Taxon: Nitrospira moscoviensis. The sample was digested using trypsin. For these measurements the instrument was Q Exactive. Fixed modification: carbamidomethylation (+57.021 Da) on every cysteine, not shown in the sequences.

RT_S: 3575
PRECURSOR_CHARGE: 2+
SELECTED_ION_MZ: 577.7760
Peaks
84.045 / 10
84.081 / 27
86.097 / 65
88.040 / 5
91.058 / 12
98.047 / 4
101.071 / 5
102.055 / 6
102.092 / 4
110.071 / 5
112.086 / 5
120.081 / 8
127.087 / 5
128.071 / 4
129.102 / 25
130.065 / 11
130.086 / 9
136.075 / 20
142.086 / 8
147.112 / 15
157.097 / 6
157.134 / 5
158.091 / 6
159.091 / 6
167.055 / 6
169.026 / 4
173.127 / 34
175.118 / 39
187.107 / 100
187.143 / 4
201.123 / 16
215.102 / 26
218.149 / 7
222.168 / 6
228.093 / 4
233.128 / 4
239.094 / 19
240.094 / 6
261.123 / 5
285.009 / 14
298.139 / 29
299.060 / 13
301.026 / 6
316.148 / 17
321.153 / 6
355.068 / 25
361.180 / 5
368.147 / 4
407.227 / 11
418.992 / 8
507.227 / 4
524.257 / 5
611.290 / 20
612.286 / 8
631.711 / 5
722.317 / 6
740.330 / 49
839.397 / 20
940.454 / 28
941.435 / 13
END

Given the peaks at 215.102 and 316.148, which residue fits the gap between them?
Here the gap is 101.046, a match for threonine (T) with its residue mass of 101.048.

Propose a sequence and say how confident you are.
DVTVESWYR
How sure: firm

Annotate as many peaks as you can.
- 187.107: a2
- 740.330: y5
- 175.118: y1
- 173.127: int(VT-CO)
- 298.139: b3-H2O
- 940.454: y7
- 215.102: b2
- 839.397: y6
- 136.075: Imm-Y
- 611.290: y4
- 316.148: b3
- 201.123: int(VT)
- 84.045: Imm-E-H2O
- 102.055: Imm-E
- 321.153: y2-NH3
- 158.091: y1-NH3
- 159.091: Imm-W
- 722.317: y5-H2O
- 88.040: a1
- 524.257: y3
- 112.086: Imm-R-NH3
- 507.227: y3-NH3

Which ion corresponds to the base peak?
You are looking at a2 at m/z 187.107, which corresponds to the first 2 residues (DV), charge 1+, minus CO.